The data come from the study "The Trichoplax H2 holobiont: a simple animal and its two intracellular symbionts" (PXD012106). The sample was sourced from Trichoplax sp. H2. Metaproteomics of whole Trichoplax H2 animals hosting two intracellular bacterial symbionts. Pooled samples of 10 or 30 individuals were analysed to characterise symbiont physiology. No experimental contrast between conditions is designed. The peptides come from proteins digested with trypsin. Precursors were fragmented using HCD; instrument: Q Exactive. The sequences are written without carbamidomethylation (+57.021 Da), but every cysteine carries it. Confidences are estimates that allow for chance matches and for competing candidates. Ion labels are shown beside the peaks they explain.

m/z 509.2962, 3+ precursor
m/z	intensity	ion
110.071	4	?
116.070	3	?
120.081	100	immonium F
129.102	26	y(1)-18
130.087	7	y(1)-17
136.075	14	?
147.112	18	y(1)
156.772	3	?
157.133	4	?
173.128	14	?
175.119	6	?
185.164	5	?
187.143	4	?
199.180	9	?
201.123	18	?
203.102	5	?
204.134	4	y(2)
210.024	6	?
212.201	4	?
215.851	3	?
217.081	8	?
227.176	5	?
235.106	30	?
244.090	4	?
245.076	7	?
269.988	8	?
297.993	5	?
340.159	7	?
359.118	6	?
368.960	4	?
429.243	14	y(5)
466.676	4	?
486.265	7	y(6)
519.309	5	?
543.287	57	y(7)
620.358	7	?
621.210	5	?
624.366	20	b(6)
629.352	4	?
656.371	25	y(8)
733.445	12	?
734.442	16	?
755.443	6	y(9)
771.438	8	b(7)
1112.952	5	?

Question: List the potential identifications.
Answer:
1. (+42.01)-AKPSVVFVLGGPGAGK (confidence 0.99)
Apparently also in the isolation window: DFDENVALTTASLK, charge 3, m/z 508.59; its peaks: y(5) 519.309, y(6) 620.358, b(5) 621.210, y(7) 733.445